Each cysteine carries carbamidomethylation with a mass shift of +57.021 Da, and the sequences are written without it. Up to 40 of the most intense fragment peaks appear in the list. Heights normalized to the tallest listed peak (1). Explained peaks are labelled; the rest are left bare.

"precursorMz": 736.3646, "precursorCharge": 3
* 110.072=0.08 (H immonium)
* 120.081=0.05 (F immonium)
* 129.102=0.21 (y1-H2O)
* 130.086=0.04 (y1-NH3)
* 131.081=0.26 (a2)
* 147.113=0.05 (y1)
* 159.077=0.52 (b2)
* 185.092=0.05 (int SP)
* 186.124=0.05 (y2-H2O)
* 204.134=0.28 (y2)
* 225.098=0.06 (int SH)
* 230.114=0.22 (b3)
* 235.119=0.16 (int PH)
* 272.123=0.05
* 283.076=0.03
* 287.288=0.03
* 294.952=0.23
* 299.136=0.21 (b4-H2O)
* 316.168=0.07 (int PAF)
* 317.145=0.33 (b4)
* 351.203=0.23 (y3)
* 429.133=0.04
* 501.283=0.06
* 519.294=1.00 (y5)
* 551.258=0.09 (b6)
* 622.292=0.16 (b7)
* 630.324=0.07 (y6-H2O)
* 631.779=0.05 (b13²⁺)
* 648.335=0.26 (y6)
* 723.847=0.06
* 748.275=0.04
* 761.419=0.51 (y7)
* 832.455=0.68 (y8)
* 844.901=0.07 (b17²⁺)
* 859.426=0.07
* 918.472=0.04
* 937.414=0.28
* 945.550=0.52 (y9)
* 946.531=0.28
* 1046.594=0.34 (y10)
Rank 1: SAASPHAGQ[Deamidated]ESHTLALEPAFGK
Reliability: 99%
Modifications: deamidation on Q9
Formula: C96H147N27O33
Calculated mass: 2206.0655 Da
Mass error: +2.9 ppm
Explained intensity: 85%
Cleavages seen: 14 of 21
Protein: T-complex protein 10A homolog 1 (TCP10L, Q8TDR4)
Taxon: Homo sapiens
Precursor neutral mass: 2206.072 Da
Order taken from the database: S1-A2, P5-H6, G8-H12, P18-A19

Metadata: The sample was prepared from Homo sapiens. Enzyme: trypsin. Spectra were acquired by HCD fragmentation.